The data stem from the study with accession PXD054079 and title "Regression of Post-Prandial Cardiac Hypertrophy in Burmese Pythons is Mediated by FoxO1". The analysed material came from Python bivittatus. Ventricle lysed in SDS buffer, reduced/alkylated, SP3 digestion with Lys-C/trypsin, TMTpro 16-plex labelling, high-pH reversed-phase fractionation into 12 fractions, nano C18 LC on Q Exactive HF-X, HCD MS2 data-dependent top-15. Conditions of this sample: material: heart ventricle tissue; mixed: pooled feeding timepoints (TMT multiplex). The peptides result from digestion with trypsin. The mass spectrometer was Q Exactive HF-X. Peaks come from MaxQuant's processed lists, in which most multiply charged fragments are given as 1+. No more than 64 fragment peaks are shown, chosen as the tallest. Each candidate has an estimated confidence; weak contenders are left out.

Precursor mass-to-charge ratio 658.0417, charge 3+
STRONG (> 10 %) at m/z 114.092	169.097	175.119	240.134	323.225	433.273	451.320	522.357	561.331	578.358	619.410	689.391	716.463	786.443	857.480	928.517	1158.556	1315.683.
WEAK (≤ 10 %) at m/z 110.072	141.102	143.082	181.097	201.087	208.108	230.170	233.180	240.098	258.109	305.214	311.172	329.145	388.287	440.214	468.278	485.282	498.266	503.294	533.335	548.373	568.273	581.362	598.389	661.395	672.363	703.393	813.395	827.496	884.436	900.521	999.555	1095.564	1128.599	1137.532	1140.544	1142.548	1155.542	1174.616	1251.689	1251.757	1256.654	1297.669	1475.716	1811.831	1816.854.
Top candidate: [+304.2071]-QQQPAAAEQPPAK[+304.2071]
How sure: 0.99
Other possibilities: -
Formula: C74[13C]14H144N20[15N]4O26
Calculated mass: 1971.1035 Da
Share of listed intensity explained: 68%
Backbone bonds with an ion: 12 of 12
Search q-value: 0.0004
From protein: Nucleolar protein 56 (NOP56, A0A9F2WLZ8)
Location: 414-426
Protein's organism: Python bivittatus
Fragment assignments: 451.32 [y1], 522.36 [y2], 619.41 [y3], 716.46 [y4], 433.27 [b1], 561.33 [b2], 689.39 [b3], 786.44 [b4], 857.48 [b5], 928.52 [b6], 999.56 [b7], 1128.60 [b8], 1256.65 [b9], 827.50 [y5-NH3], 672.36 [b3-NH3], 533.34 [a2], 661.40 [a3], 900.52 [a6], 141.10 [int PA-CO], 143.08 [int AA], 169.10 [int PA], 201.09 [int AE], 240.10 [int EQ-H2O], 240.13 [int PAA], 258.11 [int EQ], 311.17 [int PAAA], 329.15 [int AEQ], 440.21 [int PAAAE], 568.27 [int PAAAEQ], 305.21 [tag ion]